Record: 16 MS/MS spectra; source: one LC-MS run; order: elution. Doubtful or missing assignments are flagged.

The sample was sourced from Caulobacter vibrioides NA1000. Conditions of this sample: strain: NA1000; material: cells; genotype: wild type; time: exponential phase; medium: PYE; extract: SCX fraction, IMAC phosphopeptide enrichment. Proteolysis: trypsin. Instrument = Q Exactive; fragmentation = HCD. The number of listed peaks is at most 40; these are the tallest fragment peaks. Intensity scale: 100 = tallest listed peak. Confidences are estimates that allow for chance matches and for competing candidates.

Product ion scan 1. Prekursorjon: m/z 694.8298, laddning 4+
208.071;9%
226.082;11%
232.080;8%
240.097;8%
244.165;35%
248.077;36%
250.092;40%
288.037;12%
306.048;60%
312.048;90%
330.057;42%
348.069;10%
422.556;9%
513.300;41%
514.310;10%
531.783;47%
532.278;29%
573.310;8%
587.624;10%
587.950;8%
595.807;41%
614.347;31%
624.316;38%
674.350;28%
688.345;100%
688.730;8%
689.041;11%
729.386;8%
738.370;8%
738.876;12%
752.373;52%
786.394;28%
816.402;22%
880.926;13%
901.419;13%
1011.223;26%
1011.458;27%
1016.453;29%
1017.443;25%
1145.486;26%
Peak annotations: 244.17 -> y2, 513.30 -> y5, 531.78 -> b10++, 587.62 -> b16+++, 595.81 -> b11++, 614.35 -> y6, 624.32 -> b12++, 688.35 -> b13++, 752.37 -> b14++, 786.39 -> y8, 816.40 -> b15++, 880.93 -> b16++, 901.42 -> y9, 1016.45 -> y10, 1145.49 -> y11
Interpretation: GQRRPGQPGQQGQQQEDDGDTPATPK
Probability correct: 99%
Mods: none
Elemental formula: C111H178N40O44
Precursor error: -0.7 ppm
Cleavages seen: 12 of 25
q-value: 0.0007

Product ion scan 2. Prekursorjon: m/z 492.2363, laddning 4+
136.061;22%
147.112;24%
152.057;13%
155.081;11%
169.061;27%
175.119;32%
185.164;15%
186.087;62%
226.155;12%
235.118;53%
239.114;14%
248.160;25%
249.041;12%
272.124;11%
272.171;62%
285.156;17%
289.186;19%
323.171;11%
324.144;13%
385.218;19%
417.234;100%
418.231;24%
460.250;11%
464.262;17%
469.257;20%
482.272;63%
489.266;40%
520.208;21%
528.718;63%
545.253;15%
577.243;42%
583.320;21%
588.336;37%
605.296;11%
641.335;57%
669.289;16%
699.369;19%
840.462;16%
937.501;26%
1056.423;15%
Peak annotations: 147.11 -> y1, 272.12 -> internal AEA, 289.19 -> y3, 323.17 -> internal PPQ, 324.14 -> b2, 418.23 -> y4, 489.27 -> y5, 520.21 -> b8-NH3++, 528.72 -> b8++, 577.24 -> b9++, 588.34 -> y6, 699.37 -> y7-NH3, 1056.42 -> b8
Interpretation: WHAM(+15.99)RDQDPPQVAEAAK
Probability correct: 99%
Mods: oxidation on M4
Elemental formula: C84H128N26O27S
Precursor error: -0.1 ppm
Cleavages seen: 8 of 16
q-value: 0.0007

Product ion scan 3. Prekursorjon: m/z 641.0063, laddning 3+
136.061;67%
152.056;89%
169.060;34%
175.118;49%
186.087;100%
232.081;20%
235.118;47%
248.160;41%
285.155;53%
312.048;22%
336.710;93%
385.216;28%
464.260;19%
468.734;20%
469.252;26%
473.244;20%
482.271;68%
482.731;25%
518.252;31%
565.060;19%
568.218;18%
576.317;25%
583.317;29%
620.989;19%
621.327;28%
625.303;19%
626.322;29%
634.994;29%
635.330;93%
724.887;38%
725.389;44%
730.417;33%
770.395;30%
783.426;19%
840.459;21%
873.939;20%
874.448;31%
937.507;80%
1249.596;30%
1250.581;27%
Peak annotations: 175.12 -> y1, 336.71 -> y5++, 385.22 -> y6-H2O++, 469.25 -> internal SQRP, 473.24 -> b4, 482.73 -> b9++, 518.25 -> b10++, 576.32 -> y10++, 625.30 -> b12++, 634.99 -> precursor-H2O+++, 635.33 -> precursor-NH3+++, 724.89 -> y13++, 725.39 -> y13++ isotope, 873.94 -> b16++, 874.45 -> b16++ isotope, 1249.60 -> b12
Interpretation: TSQRPAEGHAVDELVRR
Probability correct: 90%
Mods: none
Elemental formula: C79H133N29O27
Precursor error: +2.3 ppm
Cleavages seen: 6 of 16
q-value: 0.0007

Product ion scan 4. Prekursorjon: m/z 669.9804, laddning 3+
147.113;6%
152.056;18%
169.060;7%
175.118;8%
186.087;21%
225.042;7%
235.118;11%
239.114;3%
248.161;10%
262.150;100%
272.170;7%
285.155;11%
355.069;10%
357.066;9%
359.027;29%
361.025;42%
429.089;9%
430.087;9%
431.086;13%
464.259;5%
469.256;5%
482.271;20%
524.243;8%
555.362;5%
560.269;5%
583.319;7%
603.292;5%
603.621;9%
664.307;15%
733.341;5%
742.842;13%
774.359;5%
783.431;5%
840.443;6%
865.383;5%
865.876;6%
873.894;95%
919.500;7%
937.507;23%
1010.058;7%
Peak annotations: 175.12 -> y1, 262.15 -> y2, 524.24 -> y4, 560.27 -> y14+++, 664.31 -> precursor-NH3+++, 733.34 -> y12++, 742.84 -> b13++, 865.38 -> b15-NH3++, 873.89 -> b15++
Interpretation: AEEGRFESLGRHDFDSR
Probability correct: 90%
Mods: none
Elemental formula: C84H126N28O30
Precursor error: -0.0 ppm
Cleavages seen: 5 of 16
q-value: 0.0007

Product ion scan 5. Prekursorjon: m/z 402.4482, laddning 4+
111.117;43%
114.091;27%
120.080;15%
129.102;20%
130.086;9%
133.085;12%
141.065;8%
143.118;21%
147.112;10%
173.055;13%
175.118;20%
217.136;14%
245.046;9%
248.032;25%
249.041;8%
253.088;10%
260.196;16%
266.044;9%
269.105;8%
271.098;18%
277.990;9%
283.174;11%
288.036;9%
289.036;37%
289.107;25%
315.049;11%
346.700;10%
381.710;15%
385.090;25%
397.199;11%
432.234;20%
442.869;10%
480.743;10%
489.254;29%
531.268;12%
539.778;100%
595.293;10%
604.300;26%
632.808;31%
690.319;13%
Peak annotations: 120.08 -> immonium F, 173.06 -> internal DG, 175.12 -> y1, 381.71 -> y5++, 432.23 -> y6++, 480.74 -> y7-NH3++, 489.25 -> y7++, 531.27 -> y8-NH3++, 539.78 -> y8++, 595.29 -> y9-H2O++, 604.30 -> y9++, 632.81 -> y10++, 690.32 -> y11++
Interpretation: GGLDGETNTHFFRR
Probability correct: 99%
Mods: none
Elemental formula: C69H103N23O22
Precursor error: -0.7 ppm
Cleavages seen: 8 of 13
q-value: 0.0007

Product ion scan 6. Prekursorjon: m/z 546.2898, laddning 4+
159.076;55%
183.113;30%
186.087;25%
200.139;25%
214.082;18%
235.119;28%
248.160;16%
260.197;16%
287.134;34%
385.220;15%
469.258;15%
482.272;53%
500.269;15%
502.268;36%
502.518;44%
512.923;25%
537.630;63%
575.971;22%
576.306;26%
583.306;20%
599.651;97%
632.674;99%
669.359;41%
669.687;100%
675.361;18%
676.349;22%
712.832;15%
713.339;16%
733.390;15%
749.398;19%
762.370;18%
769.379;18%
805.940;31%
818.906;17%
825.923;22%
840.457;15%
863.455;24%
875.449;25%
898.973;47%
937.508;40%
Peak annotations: 159.08 -> b2, 235.12 -> internal HP, 260.20 -> y2, 287.13 -> b3, 537.63 -> y14+++, 575.97 -> y15+++, 576.31 -> y15+++ isotope, 599.65 -> y16+++, 632.67 -> y17+++, 675.36 -> y18+++, 749.40 -> y13++, 805.94 -> y14++, 863.46 -> y15++, 898.97 -> y16++
Interpretation: SAQVADLGGRYGDRHPELLK
Probability correct: 90%
Mods: none
Elemental formula: C94H152N30O30
Precursor error: +0.5 ppm
Cleavages seen: 7 of 19
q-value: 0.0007

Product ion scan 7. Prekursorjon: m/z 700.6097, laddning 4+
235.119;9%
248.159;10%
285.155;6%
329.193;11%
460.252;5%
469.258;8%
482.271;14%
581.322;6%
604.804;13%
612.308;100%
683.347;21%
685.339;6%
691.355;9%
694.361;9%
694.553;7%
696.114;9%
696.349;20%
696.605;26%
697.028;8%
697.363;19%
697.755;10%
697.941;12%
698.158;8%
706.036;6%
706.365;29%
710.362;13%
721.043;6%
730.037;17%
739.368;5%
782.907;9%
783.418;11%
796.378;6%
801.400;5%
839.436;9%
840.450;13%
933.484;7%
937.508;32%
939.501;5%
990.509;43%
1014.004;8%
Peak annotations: 329.19 -> y3, 604.80 -> b11++, 612.31 -> y6, 683.35 -> y7, 696.35 -> precursor-NH3++++, 696.61 -> precursor-NH3++++ isotope, 706.04 -> y20+++, 706.37 -> b20+++, 730.04 -> b21+++, 782.91 -> b15++, 933.48 -> b18++, 990.51 -> b19++
Interpretation: GPEVSVDRRPDGSIVITSNHAPGEGPR
Probability correct: 90%
Mods: none
Elemental formula: C117H191N39O41
Precursor error: +1.3 ppm
Cleavages seen: 8 of 26
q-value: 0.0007

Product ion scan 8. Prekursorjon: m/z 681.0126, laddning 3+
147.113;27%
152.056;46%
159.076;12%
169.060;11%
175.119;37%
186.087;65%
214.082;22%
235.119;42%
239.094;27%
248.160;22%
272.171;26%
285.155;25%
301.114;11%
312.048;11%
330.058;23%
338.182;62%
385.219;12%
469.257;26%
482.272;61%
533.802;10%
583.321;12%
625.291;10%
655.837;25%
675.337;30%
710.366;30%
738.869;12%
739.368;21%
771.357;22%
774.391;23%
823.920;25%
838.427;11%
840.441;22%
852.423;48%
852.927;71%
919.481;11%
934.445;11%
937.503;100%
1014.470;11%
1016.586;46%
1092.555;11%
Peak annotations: 175.12 -> y1, 338.18 -> y2, 625.29 -> y5, 675.34 -> precursor-NH3+++, 852.42 -> b15++, 852.93 -> b15++ isotope, 934.45 -> y16-NH3++, 1014.47 -> y8
Interpretation: RDRVSQATLNQFSAEYR
Probability correct: 90%
Mods: none
Elemental formula: C86H137N29O29
Precursor error: +1.1 ppm
Cleavages seen: 4 of 16
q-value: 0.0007

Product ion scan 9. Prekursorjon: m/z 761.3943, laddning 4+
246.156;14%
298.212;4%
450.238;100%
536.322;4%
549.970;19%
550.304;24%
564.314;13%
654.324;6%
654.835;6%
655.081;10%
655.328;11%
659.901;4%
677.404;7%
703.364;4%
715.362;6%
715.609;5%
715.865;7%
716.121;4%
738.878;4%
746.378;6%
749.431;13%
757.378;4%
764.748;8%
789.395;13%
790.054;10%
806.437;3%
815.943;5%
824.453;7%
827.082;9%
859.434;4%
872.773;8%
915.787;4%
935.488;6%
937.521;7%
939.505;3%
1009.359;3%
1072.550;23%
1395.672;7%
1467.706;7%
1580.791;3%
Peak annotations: 246.16 -> y2, 298.21 -> b3, 450.24 -> y8++, 536.32 -> a5, 549.97 -> y15+++, 550.30 -> y15+++ isotope, 564.31 -> b5, 654.32 -> internal PAERAE, 677.40 -> b6, 703.36 -> y19+++, 715.36 -> b19+++, 746.38 -> y20+++, 789.40 -> y21+++, 806.44 -> b7, 815.94 -> y15-NH3++, 824.45 -> y15++, 827.08 -> y22+++, 872.77 -> y23+++, 915.79 -> y24+++, 935.49 -> b8, 939.51 -> y17++, 1072.55 -> b19++, 1395.67 -> b12
Interpretation: AILEHIEETETEPPLLGRDPAERAEAR
Probability correct: 90%
Mods: none
Elemental formula: C130H212N38O46
Precursor error: +2.1 ppm
Cleavages seen: 10 of 26
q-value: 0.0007

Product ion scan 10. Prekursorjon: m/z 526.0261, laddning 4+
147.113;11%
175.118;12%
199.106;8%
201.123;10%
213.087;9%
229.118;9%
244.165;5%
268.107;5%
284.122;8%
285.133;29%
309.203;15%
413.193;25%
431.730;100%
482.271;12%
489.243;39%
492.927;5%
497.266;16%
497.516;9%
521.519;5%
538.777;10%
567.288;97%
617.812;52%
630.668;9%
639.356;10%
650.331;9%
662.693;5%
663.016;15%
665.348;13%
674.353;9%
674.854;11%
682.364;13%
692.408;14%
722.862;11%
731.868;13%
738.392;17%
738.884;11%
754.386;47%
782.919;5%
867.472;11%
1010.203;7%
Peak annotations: 175.12 -> y1, 201.12 -> internal ID-CO, 229.12 -> internal ID, 285.13 -> b2, 413.19 -> b3, 431.73 -> y7++, 489.24 -> y8++, 521.52 -> precursor-H2O++++, 538.78 -> y9++, 567.29 -> y10++, 617.81 -> y11++, 639.36 -> b5, 665.35 -> y12-H2O++, 674.35 -> y12++, 674.85 -> y12++ isotope, 682.36 -> y6-NH3, 722.86 -> y13-H2O++, 731.87 -> y13++, 754.39 -> b6, 867.47 -> b7
Interpretation: FHQLIDLTGVDYPERAAR
Probability correct: 99%
Mods: none
Elemental formula: C94H145N27O28
Precursor error: +0.0 ppm
Cleavages seen: 10 of 17
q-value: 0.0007

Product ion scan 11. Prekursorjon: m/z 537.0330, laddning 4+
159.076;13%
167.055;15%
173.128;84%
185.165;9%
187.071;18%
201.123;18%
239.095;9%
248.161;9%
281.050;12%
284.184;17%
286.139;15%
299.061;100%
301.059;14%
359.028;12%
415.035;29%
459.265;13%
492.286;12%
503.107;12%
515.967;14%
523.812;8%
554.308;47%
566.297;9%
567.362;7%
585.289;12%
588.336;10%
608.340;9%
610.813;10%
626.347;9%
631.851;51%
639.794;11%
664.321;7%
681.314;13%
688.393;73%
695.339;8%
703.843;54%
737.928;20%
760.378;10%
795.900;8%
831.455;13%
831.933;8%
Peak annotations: 608.34 -> b7-H2O, 610.81 -> y9++, 626.35 -> b7, 695.34 -> y11-NH3++, 703.84 -> y11++, 760.38 -> y12++, 795.90 -> y13++
Interpretation: TPTAIAAIGEYAREPDRWK
Probability correct: 60%

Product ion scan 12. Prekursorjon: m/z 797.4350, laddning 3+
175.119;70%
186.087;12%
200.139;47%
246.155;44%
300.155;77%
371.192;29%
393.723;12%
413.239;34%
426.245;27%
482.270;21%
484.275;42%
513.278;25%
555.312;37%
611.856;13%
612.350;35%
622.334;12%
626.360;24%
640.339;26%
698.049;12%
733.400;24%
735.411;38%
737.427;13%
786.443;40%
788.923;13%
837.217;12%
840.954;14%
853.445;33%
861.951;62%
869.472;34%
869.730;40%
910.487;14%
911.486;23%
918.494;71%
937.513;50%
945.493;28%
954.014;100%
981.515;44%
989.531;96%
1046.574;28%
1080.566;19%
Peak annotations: 175.12 -> y1, 300.16 -> b3, 371.19 -> internal LEQ, 413.24 -> b4, 484.28 -> b5, 555.31 -> b6, 611.86 -> y12++, 733.40 -> y14++, 735.41 -> y21+++, 788.92 -> y15-NH3++, 853.45 -> y16-NH3++, 861.95 -> y16++, 918.49 -> y17++, 945.49 -> b19++, 954.01 -> y18++, 989.53 -> y19++
Interpretation: ADLLAALEQNEASAPAARPGLRR
Probability correct: 90%
Mods: none
Elemental formula: C101H172N34O33
Precursor error: +0.2 ppm
Cleavages seen: 10 of 22
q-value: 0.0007

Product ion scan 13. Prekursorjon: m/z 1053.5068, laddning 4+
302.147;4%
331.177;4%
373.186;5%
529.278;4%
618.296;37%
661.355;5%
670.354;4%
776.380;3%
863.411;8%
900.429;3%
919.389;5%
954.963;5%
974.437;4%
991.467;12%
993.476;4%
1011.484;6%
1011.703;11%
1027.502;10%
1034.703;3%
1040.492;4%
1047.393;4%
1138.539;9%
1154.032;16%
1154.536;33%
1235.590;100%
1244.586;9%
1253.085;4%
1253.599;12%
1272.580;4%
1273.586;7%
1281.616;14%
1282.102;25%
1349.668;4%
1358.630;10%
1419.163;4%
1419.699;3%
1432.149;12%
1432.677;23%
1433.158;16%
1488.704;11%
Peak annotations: 302.15 -> internal PGF, 331.18 -> y6++, 373.19 -> internal PFQ, 618.30 -> y11++, 661.36 -> y6, 776.38 -> y7, 863.41 -> y8, 974.44 -> y9-NH3, 991.47 -> y9, 993.48 -> b9, 1138.54 -> y10, 1154.03 -> b22++, 1154.54 -> y33+++, 1235.59 -> y11, 1244.59 -> b24-NH3++, 1253.09 -> b24++, 1272.58 -> b25-H2O++, 1358.63 -> b27++, 1432.15 -> b28++, 1488.70 -> b29++
Interpretation: LTSITAYENTHGFSRGDIDGGNPTGPGFIPFQSDTQDGIK
Probability correct: 90%
Mods: none
Elemental formula: C184H276N50O64
Precursor error: +2.4 ppm
Cleavages seen: 12 of 39
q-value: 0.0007

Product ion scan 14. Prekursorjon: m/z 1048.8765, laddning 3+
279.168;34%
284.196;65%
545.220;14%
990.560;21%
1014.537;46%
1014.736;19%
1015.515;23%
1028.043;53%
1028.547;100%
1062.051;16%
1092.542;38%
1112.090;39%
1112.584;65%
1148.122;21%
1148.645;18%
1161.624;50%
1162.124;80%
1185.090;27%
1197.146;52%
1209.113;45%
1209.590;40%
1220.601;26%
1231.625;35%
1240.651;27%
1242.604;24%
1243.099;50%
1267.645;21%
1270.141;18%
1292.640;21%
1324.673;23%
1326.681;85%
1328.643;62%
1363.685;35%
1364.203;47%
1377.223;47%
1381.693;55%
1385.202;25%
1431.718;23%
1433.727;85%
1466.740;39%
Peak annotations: 279.17 -> y2, 284.20 -> b3, 1028.04 -> b19++, 1028.55 -> b19++ isotope, 1112.09 -> b21++, 1112.58 -> b21++ isotope, 1161.62 -> b22++, 1162.12 -> b22++ isotope, 1197.15 -> b23++, 1231.63 -> y23++, 1240.65 -> b24++, 1326.68 -> b26++, 1381.69 -> y26++, 1433.73 -> b28++, 1466.74 -> y28++
Interpretation: LVAVDNAPQDVRRPTPPPMPAVASGDVDLF
Probability correct: 90%
Mods: none
Elemental formula: C139H222N38O43S
Precursor error: +0.1 ppm
Cleavages seen: 11 of 29
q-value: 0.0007

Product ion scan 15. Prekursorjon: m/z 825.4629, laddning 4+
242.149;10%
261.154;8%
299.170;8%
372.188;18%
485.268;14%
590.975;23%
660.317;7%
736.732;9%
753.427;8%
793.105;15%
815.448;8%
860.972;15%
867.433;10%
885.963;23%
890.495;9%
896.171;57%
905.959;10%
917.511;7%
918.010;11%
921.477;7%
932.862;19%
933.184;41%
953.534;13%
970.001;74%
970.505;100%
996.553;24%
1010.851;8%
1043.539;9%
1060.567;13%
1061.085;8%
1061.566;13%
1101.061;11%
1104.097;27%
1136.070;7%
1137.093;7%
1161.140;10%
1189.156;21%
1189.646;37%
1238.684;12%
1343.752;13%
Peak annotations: 242.15 -> internal VAA, 299.17 -> internal GQI, 372.19 -> b4, 485.27 -> b5, 753.43 -> y14++, 793.11 -> y23+++, 860.97 -> y16++, 896.17 -> y26+++, 917.51 -> y17++, 918.01 -> y17++ isotope, 996.55 -> y19++, 1060.57 -> y20++, 1104.10 -> y21++, 1189.16 -> y23++, 1238.68 -> y24++, 1343.75 -> y26++
Interpretation: SVGQIQPLVGLSQSALSQHLAVLRDEGVVAAR
Probability correct: 90%
Mods: none
Elemental formula: C143H244N44O45
Precursor error: +2.1 ppm
Cleavages seen: 11 of 31
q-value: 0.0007

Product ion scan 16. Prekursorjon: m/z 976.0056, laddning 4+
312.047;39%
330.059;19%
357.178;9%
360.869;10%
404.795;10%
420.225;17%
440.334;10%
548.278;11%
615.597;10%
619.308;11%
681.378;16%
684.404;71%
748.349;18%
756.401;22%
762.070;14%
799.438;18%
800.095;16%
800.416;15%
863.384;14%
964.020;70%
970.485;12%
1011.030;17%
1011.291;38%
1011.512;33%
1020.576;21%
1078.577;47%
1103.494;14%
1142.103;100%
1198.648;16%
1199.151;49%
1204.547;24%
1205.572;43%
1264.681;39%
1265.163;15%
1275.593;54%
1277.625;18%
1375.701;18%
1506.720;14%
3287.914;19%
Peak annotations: 357.18 -> internal IEN, 420.23 -> y3, 548.28 -> y4, 619.31 -> y5, 684.40 -> b6, 748.35 -> y6, 799.44 -> b21+++, 863.38 -> y7, 964.02 -> b17++, 1020.58 -> b18++, 1142.10 -> b20++, 1198.65 -> b21++, 1204.55 -> y10, 1275.59 -> y11
Interpretation: RVESLVPIENPTVHQQVLDQIMVANLNDEAQSWK
Probability correct: 90%
Mods: none
Elemental formula: C170H274N48O55S
Precursor error: +2.4 ppm
Cleavages seen: 12 of 33
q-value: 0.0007